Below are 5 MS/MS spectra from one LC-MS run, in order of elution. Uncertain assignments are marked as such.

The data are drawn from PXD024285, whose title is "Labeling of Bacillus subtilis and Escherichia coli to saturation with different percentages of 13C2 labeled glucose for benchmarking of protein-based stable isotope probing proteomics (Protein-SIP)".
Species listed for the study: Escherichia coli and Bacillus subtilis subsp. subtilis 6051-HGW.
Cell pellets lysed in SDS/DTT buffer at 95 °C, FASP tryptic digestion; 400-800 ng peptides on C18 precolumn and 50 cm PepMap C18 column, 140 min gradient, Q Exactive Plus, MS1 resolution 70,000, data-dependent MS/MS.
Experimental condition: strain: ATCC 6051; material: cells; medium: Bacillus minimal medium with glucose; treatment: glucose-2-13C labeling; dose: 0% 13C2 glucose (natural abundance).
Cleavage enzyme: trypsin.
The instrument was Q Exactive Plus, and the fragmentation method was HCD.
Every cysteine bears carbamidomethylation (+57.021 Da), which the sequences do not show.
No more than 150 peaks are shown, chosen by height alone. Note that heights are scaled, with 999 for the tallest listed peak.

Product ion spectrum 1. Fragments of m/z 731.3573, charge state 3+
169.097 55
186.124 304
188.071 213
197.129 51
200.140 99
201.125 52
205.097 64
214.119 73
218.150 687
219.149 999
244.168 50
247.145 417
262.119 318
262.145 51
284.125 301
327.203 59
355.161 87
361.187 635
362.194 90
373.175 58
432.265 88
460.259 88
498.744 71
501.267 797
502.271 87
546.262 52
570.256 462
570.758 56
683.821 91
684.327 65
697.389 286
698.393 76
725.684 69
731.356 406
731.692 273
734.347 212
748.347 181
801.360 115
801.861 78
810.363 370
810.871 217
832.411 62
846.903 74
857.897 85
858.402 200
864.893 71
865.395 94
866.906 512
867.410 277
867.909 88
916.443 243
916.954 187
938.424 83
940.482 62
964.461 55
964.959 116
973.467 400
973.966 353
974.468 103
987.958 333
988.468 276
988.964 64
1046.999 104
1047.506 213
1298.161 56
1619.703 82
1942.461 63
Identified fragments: 169.097 internal PA, 186.124 internal NV-CO, 197.129 internal PV, 200.140 y(2)-H2O, 201.125 y(2)-NH3, 214.119 internal NV, 218.150 y(2), 219.149 a(2), 247.145 b(2), 262.119 internal FN, 284.125 internal PAD, 327.203 internal NVL, 355.161 internal PADA, 361.187 b(3), 362.194 b(3) isotope, 432.265 a(4), 460.259 b(4), 501.267 y(5), 502.271 y(5) isotope, 697.389 y(7), 698.393 y(7) isotope, 725.684 p-NH3+++, 731.356 p+++, 731.692 p+++ isotope, 801.360 y(15)-H2O++, 801.861 y(15)-H2O++ isotope, 810.363 y(15)++, 810.871 y(15)++ isotope, 857.897 y(16)-H2O++, 858.402 y(16)-NH3++, 866.906 y(16)++, 867.410 y(16)++ isotope, 867.909 y(16)++ 2nd isotope, 916.443 y(17)++, 940.482 y(9), 964.461 y(18)-H2O++, 964.959 y(18)-NH3++, 973.467 y(18)++, 973.966 y(18)++ isotope, 974.468 y(18)++ 2nd isotope, 1046.999 y(19)++, 1047.506 y(19)++ isotope, 1619.703 y(15)
Ranked matches: {"VFNVLGENIDLNEPVPADAK and a calcium ion in place of two protons (+37.947 Da), position not fixed by the fragments": 0.40}

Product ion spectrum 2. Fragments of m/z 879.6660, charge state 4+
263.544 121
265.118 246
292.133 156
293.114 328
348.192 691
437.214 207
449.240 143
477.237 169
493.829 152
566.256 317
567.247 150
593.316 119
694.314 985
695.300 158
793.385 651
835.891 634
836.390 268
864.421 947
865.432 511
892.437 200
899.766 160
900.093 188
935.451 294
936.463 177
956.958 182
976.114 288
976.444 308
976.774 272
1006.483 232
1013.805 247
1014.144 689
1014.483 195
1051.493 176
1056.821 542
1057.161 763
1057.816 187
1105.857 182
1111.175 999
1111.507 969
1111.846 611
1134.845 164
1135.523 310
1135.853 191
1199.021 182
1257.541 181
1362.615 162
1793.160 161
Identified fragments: 265.118 internal YE-CO, 293.114 internal YE, 348.192 b(3), 437.214 y(3), 449.240 a(4), 477.237 b(4), 566.256 y(4), 694.314 y(5), 793.385 y(6), 835.891 y(15)++, 836.390 y(15)++ isotope, 864.421 y(7), 865.432 y(7) isotope, 892.437 y(16)++, 899.766 y(23)+++, 900.093 y(23)+++ isotope, 935.451 y(8), 976.114 y(25)+++, 976.444 y(25)+++ isotope, 976.774 y(25)+++ 2nd isotope, 1006.483 y(9), 1013.805 y(26)+++, 1014.144 y(26)+++ isotope, 1014.483 y(26)+++ 2nd isotope, 1056.821 y(27)+++, 1057.161 y(27)+++ isotope, 1111.175 y(28)+++, 1111.507 y(28)+++ isotope, 1111.846 y(28)+++ 2nd isotope, 1134.845 y(29)+++
Ranked matches: {"LAYEINDFRDGFYQIVNVQSDAAAVQEFDR with a sodium ion in place of a proton (+21.982 Da) (unlocalised)": 0.90}

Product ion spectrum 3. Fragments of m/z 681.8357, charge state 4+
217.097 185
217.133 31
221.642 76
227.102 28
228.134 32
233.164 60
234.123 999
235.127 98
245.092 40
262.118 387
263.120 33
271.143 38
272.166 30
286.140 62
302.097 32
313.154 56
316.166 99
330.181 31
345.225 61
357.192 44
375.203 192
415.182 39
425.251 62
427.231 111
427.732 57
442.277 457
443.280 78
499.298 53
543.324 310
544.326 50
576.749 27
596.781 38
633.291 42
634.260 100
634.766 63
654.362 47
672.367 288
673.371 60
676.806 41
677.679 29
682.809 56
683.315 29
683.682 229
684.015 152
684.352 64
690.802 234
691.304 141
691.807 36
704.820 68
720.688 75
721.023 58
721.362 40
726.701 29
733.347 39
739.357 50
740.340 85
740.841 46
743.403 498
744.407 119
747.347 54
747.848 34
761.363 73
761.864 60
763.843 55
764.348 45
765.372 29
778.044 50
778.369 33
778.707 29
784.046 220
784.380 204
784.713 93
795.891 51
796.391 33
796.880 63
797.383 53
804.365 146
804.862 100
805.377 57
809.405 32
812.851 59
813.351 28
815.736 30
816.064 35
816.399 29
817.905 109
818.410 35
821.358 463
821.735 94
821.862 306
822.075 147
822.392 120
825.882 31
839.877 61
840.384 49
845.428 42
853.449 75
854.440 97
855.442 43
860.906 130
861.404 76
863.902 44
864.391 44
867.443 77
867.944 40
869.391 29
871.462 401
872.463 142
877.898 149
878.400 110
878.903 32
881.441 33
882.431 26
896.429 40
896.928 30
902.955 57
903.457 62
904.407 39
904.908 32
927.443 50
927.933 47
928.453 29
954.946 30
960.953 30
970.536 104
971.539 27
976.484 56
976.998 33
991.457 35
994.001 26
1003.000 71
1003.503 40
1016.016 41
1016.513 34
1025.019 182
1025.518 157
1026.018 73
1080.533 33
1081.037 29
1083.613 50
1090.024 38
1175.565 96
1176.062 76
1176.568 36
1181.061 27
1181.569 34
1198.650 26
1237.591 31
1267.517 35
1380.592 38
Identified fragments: 221.642 y(4)++, 227.102 internal EP, 228.134 internal VQ, 234.123 a(2), 235.127 a(2) isotope, 245.092 b(2)-NH3, 262.118 b(2), 263.120 b(2) isotope, 272.166 y(5)++, 286.140 internal IGD, 302.097 internal GDE, 316.166 internal PFA, 345.225 y(3), 357.192 b(3)-H2O, 375.203 b(3), 415.182 internal IGDE, 425.251 y(4)-NH3, 427.231 y(8)-H2O++, 427.732 y(8)-H2O++ isotope, 442.277 y(4), 443.280 y(4) isotope, 543.324 y(5), 544.326 y(5) isotope, 654.362 y(6)-H2O, 672.367 y(6), 673.371 y(6) isotope, 704.820 y(13)++, 743.403 y(7), 744.407 y(7) isotope, 761.363 y(14)++, 761.864 y(14)++ isotope, 817.905 y(15)++, 818.410 y(15)++ isotope, 853.449 y(8)-H2O, 854.440 y(8)-NH3, 855.442 y(8)-NH3 isotope, 867.443 y(16)++, 867.944 y(16)++ isotope, 871.462 y(8), 872.463 y(8) isotope, 902.955 y(17)++, 903.457 y(17)++ isotope, 970.536 y(9), 971.539 y(9) isotope, 976.484 y(18)++, 991.457 b(9), 1016.016 y(19)-H2O++, 1016.513 y(19)-H2O++ isotope, 1025.019 y(19)++, 1025.518 y(19)++ isotope, 1026.018 y(19)++ 2nd isotope, 1080.533 y(20)-H2O++, 1081.037 y(20)-H2O++ isotope, 1083.613 y(10), 1175.565 y(22)++, 1176.062 y(22)++ isotope, 1176.568 y(22)++ 2nd isotope, 1198.650 y(11)
Ranked matches: {"NFIGDEPFAVLLGDDIVQAETPGLR with a calcium ion in place of two protons (+37.947 Da); the site is not settled": 0.90}

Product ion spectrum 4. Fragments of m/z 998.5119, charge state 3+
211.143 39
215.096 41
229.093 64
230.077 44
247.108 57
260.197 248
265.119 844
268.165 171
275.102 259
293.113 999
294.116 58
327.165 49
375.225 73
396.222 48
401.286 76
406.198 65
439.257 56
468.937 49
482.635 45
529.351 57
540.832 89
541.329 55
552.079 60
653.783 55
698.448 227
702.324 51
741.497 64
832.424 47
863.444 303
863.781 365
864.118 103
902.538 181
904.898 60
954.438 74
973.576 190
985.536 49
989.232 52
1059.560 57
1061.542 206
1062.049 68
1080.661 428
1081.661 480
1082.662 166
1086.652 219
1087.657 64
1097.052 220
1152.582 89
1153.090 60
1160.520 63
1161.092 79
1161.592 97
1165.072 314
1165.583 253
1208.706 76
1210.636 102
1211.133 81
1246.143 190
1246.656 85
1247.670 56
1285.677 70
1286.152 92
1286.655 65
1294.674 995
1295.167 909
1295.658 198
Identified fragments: 211.143 internal IP, 260.197 y(2), 265.119 a(2), 268.165 internal PAV, 275.102 b(2)-H2O, 293.113 b(2), 294.116 b(2) isotope, 375.225 y(3), 396.222 internal PAVQ, 406.198 b(3), 439.257 internal PLID, 698.448 y(6), 863.444 y(25)+++, 863.781 y(25)+++ isotope, 864.118 y(25)+++ 2nd isotope, 902.538 y(8), 973.576 y(9), 1061.542 y(20)++, 1062.049 y(20)++ isotope, 1086.652 y(10), 1087.657 y(10) isotope, 1097.052 y(21)++, 1152.582 y(22)-NH3++, 1153.090 y(22)-NH3++ isotope, 1161.092 y(22)++, 1161.592 y(22)++ isotope, 1210.636 y(23)++, 1211.133 y(23)++ isotope, 1246.143 y(24)++, 1285.677 y(25)-H2O++, 1286.152 y(25)-NH3++, 1286.655 y(25)-NH3++ isotope, 1294.674 y(25)++, 1295.167 y(25)++ isotope, 1295.658 y(25)++ 2nd isotope
Ranked matches: {"EYIPAVQAGLEDALENGVLAGFPLIDIK plus a calcium ion in place of two protons (+37.947 Da), site not determined": 0.40}

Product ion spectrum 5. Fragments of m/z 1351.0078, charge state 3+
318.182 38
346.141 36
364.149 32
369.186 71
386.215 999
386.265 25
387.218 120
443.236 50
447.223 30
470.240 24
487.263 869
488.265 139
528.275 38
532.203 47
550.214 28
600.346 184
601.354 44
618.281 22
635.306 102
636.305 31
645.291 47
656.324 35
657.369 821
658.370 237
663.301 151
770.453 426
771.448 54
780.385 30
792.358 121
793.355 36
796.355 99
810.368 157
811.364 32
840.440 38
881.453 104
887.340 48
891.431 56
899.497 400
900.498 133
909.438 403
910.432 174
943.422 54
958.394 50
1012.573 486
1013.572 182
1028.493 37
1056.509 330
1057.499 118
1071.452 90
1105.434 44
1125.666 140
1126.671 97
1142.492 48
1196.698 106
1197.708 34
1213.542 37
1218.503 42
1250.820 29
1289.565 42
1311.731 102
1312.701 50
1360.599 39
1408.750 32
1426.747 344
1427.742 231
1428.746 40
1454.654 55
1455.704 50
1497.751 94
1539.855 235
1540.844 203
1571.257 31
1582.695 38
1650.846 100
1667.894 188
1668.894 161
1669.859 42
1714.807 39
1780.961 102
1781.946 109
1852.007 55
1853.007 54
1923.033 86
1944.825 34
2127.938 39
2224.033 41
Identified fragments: 318.182 internal GIF, 346.141 b(3)-H2O, 364.149 b(3), 369.186 y(3)-NH3, 386.215 y(3), 387.218 y(3) isotope, 447.223 internal EGIF, 470.240 y(4)-NH3, 487.263 y(4), 488.265 y(4) isotope, 532.203 b(5)-H2O, 550.214 b(5), 600.346 y(5), 601.354 y(5) isotope, 635.306 a(6), 636.305 a(6) isotope, 645.291 b(6)-H2O, 657.369 y(6), 658.370 y(6) isotope, 663.301 b(6), 770.453 y(7), 792.358 b(7)-H2O, 793.355 b(7)-H2O isotope, 810.368 b(7), 891.431 b(8)-H2O, 899.497 y(8), 900.498 y(8) isotope, 909.438 b(8), 1012.573 y(9), 1013.572 y(9) isotope, 1056.509 b(9), 1125.666 y(10), 1126.671 y(10) isotope, 1196.698 y(11), 1197.708 y(11) isotope, 1311.731 y(12), 1408.750 y(13)-H2O, 1426.747 y(13), 1427.742 y(13) isotope, 1428.746 y(13) 2nd isotope, 1539.855 y(14), 1582.695 b(14), 1650.846 y(15)-NH3, 1667.894 y(15), 1668.894 y(15) isotope, 1780.961 y(16), 1852.007 y(17), 1853.007 y(17) isotope, 1923.033 y(18)
Ranked matches: {"EYAEGIFVFPNDAETGSDALAALQLDDAILELGLTPNR at M+2": 0.90, "EYAEGIFVFPN(deam)DAETGSDALAALQLDDAILELGLTPNR at M+1": 0.05}
Deamidation and a 13C precursor both add about 1 Da.